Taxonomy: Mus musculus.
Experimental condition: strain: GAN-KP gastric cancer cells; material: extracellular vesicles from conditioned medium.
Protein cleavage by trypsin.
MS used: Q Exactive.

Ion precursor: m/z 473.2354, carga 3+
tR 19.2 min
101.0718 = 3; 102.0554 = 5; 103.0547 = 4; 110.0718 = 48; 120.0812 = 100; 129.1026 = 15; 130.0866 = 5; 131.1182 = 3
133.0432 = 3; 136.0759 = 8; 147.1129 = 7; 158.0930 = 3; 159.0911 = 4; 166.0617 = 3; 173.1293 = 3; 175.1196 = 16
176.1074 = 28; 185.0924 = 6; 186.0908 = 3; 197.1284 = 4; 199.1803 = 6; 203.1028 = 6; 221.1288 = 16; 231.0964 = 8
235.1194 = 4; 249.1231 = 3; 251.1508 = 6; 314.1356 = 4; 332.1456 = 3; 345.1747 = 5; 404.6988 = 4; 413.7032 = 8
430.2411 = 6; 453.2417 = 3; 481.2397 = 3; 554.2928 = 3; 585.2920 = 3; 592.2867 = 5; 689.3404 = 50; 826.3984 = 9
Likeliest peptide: FTTEIHPSC(+57.02)VAR
Certainty: 0.90
Chemical formula: C61H96N18O19S; Theoretical neutral mass: 1416.6820 Da; Share of listed intensity explained: 75%; Protein: Ephrin type-A receptor 2 (Epha2, Q03145); Location: 605-616
Ion assignments: 102.0554 is immonium E | 110.0718 is immonium H | 120.0812 is immonium F | 133.0432 is immonium C(cam) | 158.0930 is y1-NH3 | 175.1196 is y1 | 185.0924 is internal PS | 203.1028 is internal TT | 221.1288 is a2 | 231.0964 is internal TE | 235.1194 is internal HP | 249.1231 is b2 | 251.1508 is internal IH | 314.1356 is internal TTE-H2O | 332.1456 is internal TTE | 345.1747 is y6++ | 404.6988 is b7-H2O++ | 413.7032 is b7++ | 481.2397 is internal TEIH | 585.2920 is y10++ | 592.2867 is b5 | 689.3404 is y6 | 826.3984 is b7